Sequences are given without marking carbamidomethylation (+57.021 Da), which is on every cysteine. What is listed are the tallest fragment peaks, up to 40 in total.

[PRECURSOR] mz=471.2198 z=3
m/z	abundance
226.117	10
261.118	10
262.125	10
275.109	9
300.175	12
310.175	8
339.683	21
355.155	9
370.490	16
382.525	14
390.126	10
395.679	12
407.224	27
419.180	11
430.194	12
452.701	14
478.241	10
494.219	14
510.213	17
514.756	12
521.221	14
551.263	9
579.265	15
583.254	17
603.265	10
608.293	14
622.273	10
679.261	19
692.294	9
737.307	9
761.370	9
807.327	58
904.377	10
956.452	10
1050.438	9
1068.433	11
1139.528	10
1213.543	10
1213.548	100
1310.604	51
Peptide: TPGAEYDRDPYK 0.99
Modifications: none
Elemental formula: C62H90N16O22
Error: -2.8 ppm
Matched intensity: 37%
Bond coverage: 6 of 11
Protein match: Uncharacterized protein (CCNA_02565, A0A0H3CAU9)
Species: Caulobacter vibrioides
Observed mass: 1410.638 Da
Ion assignments: {"y2": 310.175, "y3": 407.224, "y5++": 339.683, "y7": 956.452, "y10": 1213.548, "y11": 1310.604, "b9-H2O++": 494.219, "int PGA": 226.117}

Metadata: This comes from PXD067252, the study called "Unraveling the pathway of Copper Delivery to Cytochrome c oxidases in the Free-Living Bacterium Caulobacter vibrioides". Taxon: Caulobacter vibrioides NA1000. Sample conditions: strain: NA1000; material: whole cells. Cleaved with trypsin. The data come from timsTOF Pro.